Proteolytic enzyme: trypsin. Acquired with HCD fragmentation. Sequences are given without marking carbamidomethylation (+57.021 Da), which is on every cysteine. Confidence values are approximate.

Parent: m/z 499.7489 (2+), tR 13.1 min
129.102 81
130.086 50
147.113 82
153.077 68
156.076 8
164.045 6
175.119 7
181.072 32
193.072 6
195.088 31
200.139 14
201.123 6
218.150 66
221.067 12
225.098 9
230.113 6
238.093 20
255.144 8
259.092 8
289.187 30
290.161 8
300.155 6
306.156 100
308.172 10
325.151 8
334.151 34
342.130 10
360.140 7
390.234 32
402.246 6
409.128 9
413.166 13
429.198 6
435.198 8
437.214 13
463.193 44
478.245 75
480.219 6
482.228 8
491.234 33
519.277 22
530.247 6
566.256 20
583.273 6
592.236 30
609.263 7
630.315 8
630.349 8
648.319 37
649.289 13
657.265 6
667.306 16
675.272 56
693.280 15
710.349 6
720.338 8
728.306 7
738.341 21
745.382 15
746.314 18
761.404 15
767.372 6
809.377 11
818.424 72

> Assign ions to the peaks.
129.102 → y1-H2O
130.086 → y1-NH3
147.113 → y1
153.077 → a1
181.072 → b1
200.139 → y2-H2O
201.123 → y2-NH3
218.150 → y2
238.093 → b2
259.092 → internal-EE
289.187 → y3
300.155 → internal-GLE
342.130 → internal-EET-H2O
360.140 → internal-EET
390.234 → y4
429.198 → internal-GLEE
480.219 → b4
491.234 → precursor-NH3^2+
519.277 → y5
609.263 → b5
648.319 → y6
761.404 → y7
818.424 → y8

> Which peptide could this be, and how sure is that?
(carb)-HGLEETAAK - secure, 99%

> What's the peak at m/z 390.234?
m/z 390.234: y4, the last 4 residues (TAAK), charge 1+.